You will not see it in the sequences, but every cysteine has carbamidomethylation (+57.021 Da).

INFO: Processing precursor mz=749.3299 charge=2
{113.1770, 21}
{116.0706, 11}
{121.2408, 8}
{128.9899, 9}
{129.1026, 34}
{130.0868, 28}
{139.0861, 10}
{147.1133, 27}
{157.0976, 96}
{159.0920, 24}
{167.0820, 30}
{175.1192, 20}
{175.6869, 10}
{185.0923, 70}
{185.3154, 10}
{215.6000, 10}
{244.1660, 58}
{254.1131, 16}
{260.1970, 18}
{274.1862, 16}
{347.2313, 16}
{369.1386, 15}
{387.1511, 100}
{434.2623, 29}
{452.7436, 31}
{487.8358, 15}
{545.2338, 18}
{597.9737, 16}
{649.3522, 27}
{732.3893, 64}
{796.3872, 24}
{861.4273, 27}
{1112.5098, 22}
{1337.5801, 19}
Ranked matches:
- PSSDWEM(ox)SQSSIK: confident
PTMs: oxidation on M7 | Calculated monoisotopic mass: 1496.6453 Da | Mass error: -0.1 ppm | Observed mass: 1496.645 Da | Order taken from the database: P1-S2, S3-D4, W5-E6, S8-Q9
Fragment matches: [(387.15, "b4"), (157.10, "a2"), (185.09, "b2"), (732.39, "y7-CH4SO"), (129.10, "y1-H2O"), (167.08, "b2-H2O"), (434.26, "y4"), (130.09, "y1-NH3"), (649.35, "y6"), (861.43, "y8-CH4SO"), (147.11, "y1"), (159.09, "Imm-W"), (796.39, "y7"), (260.20, "y2"), (347.23, "y3"), (254.11, "b3-H2O"), (369.14, "b4-H2O")]

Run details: Taxonomy: Homo sapiens. The fragmentation method was HCD.